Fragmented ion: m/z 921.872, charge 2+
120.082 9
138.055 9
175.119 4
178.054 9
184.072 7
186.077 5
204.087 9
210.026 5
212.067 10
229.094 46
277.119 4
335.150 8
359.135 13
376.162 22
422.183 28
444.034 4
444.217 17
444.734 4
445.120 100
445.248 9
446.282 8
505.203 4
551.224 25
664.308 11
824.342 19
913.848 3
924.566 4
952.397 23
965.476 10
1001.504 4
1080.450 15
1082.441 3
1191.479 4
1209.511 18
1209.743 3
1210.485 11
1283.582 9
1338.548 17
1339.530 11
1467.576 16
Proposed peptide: NNFEEEQQC[+57.0215]LESC[+57.0215]R [near certain]
Formula: C72H111N23O30S2
Backbone bonds with an ion: 12 of 13
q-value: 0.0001
Taxon: Homo sapiens
Residues whose order the peaks leave open: none
Fragment ions: 229.094 [b2], 422.183 [y3], 551.224 [y4], 952.397 [y7], 376.162 [b3], 824.342 [y6], 1209.511 [y9], 1338.548 [y10], 1467.576 [y11], 1080.450 [y8], 359.135 [b3-NH3], 664.308 [y5], 212.067 [b2-NH3], 120.082 [imm F], 335.150 [y2], 505.203 [b4], 175.119 [y1], 277.119 [int. FE], 1191.479 [y9-H2O]

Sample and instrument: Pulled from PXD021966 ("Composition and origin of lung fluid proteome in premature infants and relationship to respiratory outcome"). Sample from Homo sapiens. Sample conditions: material: tracheal aspirate; clinical group: intubated premature infant with lung injury. Digested with trypsin. Tandem mass spectra were obtained on Q Exactive by means of HCD fragmentation.